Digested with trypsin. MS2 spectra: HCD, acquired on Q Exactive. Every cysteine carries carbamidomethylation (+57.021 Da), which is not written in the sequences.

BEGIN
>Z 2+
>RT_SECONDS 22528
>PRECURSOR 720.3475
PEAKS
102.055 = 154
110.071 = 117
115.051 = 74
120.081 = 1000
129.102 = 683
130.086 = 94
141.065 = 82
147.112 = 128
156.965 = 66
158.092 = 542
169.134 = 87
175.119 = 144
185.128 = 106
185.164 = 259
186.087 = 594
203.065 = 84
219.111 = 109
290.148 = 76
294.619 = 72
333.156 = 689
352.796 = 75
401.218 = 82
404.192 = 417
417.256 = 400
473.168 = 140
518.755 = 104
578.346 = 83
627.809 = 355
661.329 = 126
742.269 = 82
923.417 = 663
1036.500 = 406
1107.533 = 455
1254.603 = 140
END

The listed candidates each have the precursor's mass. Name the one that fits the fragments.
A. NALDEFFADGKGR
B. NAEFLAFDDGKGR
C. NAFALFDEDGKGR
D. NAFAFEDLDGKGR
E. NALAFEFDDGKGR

C
Compare the matched b and y ions: 5 for A, 5 for B, 12 for C, 10 for D and 6 for E.

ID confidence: secure
Labelled peaks: imm E (102.055), imm F (120.081), a2 (158.092), y1 (175.119), internal AL (185.128), b2 (186.087), internal AF (219.111), internal AFA (290.148), b3 (333.156), b4 (404.192), y4 (417.256), y9(2+) (518.755), y11(2+) (627.809), y6 (661.329), y8 (923.417), y9 (1036.500), y10 (1107.533), y11 (1254.603)